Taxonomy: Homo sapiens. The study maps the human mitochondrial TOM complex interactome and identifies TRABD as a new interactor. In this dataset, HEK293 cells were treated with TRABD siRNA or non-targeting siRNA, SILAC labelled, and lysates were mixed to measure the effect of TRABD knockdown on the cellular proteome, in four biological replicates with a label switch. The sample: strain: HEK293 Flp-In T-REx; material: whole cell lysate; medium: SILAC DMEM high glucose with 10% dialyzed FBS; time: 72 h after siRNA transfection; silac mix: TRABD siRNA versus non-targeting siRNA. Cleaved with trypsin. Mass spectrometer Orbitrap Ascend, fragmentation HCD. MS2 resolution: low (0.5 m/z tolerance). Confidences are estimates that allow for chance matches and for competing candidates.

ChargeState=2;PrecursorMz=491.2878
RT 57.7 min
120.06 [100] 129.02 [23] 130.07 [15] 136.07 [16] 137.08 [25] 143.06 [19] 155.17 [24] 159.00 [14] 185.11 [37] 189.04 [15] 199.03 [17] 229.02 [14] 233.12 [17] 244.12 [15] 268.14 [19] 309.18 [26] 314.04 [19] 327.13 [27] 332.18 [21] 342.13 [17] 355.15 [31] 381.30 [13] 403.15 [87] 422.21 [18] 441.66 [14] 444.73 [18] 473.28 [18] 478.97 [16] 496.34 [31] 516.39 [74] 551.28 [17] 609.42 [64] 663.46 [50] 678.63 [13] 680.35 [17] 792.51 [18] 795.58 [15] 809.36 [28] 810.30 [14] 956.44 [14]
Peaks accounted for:
y1-H2O: 137.08
y1: 155.17
a2: 159.00
y2: 268.14
b4-H2O or y6(2+): 355.15
y3: 381.30
y4: 496.34
y5: 609.42
y7: 795.58
b8-H2O: 809.36
b8-H2O 13C: 810.30
Top hit: EGSVLDILK[Label:13C(6)15N(2)] (confidence 0.99)
Modified residues: a heavy SILAC label on K9
Theoretical neutral mass: 980.5634 Da
Mass error: -2.4 ppm
Matched intensity: 26%
Backbone bonds with an ion: 6 of 8
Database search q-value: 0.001
Measured neutral mass: 980.561 Da
Residues whose order the peaks leave open: E1-G2, S3-V4